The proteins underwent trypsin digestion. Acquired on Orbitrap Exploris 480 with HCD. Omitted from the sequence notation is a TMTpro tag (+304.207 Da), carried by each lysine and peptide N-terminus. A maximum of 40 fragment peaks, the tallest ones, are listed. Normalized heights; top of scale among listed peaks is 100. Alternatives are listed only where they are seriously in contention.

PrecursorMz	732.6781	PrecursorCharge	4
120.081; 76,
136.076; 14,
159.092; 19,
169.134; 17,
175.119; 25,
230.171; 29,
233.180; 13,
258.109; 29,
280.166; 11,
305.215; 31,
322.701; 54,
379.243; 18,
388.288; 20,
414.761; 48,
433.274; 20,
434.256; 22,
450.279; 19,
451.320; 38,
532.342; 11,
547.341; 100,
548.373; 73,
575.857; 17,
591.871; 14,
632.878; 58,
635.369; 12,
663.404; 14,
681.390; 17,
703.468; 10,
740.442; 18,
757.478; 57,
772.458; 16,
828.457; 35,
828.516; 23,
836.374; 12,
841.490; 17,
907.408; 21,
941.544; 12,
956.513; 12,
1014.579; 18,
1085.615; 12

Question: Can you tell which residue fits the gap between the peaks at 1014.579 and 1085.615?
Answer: The spacing of 71.036 matches alanine (A), whose residue mass is 71.037.

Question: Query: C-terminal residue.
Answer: K, that is, lysine.

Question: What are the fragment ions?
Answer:
- y1, 451.320
- y2, 548.373
- y3, 663.404
- y5(2+), 591.871
- b1, 434.256
- b2, 547.341
- b4, 757.478
- b5, 828.516
- b7, 1014.579
- b8, 1085.615
- int. AAD, 258.109
- int. SKD, 635.369
- imm(F), 120.081
- tag ion, 305.215

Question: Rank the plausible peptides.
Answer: ELPLAADALTFAEVSKDPK, probability 0.99

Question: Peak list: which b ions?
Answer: b1, b2, b4, b5, b7 and b8.